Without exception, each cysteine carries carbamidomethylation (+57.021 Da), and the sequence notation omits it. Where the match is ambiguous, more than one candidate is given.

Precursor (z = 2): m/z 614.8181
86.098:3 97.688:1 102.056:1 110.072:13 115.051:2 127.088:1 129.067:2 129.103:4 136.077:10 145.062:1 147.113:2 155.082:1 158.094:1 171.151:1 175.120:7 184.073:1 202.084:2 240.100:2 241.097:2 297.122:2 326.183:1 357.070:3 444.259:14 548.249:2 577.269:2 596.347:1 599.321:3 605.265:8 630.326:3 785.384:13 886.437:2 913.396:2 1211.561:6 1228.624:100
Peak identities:
86.098: immonium L/I
158.094: y1-NH3
175.120: y1
326.183: y3-NH3
444.259: y4
599.321: b5
630.326: y6
785.384: b7
886.437: b8
Likeliest peptide: VRDIDADTPAR
Confidence in the match: 0.90
Not ruled out: n/a
Modified residues: none
Monoisotopic mass: 1227.6208 Da
Bonds covered: 4 of 10
Protein match: Quinone-dependent D-lactate dehydrogenase (dld, A0A7H8UG69)
Residues: 232-242
Species: Enterobacter cloacae

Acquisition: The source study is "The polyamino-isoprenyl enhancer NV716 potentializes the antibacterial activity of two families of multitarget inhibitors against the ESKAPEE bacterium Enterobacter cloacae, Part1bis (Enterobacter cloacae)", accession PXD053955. The sample was obtained from Enterobacter cloacae. The sample: strain: ATCC 23355; material: cell lysate; extract: streptavidin enrichment of click-labelled proteins. Proteolytic enzyme: trypsin. MS instrument: Q Exactive Plus. Fragment peaks have been charge-reduced to 1+ wherever their charge could be determined.